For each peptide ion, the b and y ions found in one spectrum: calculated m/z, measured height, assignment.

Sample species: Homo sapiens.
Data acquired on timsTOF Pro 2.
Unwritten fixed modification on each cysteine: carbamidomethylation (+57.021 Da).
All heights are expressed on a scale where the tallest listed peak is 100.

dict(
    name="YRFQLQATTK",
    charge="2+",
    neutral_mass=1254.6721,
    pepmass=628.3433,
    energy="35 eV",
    masses=[248.160, 320.172, 349.208, 420.245, 595.299, 661.388, 708.383, 789.446, 836.441, 907.478, 936.515, 1008.526, 1109.574],
    heights=[64, 100, 93, 75, 74, 86, 93, 89, 98, 83, 25, 38, 45],
    ann=["y2", "b2", "y3", "y4", "b4", "y6", "b5", "y7", "b6", "b7", "y8", "b8", "b9"]
)

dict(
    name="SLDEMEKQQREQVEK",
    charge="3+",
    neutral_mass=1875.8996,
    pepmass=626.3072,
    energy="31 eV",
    masses=[201.123, 445.193, 503.282, 586.823, 623.298, 651.344, 716.864, 751.849, 781.386, 788.426, 801.383, 833.371, 838.899, 865.904, 895.441, 1044.543, 1301.681, 1374.632],
    heights=[30, 29, 21, 32, 29, 60, 23, 23, 21, 19, 34, 19, 100, 29, 37, 24, 17, 23],
    ann=["b2", "b4", "y4", "y9^2", "b10^2", "y10^2", "y11^2", "b12^2", "y12^2", "y6", "b13^2", "b7", "y13^2", "b14^2", "y14^2", "y8", "y10", "b11"]
)

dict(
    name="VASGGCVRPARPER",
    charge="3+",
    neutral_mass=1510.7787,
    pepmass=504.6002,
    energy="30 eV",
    masses=[599.317, 627.828, 669.341, 671.344, 706.862, 725.405],
    heights=[91, 68, 99, 100, 84, 76],
    ann=["y10^2", "y11^2", "b13^2", "y12^2", "y13^2", "y6"]
)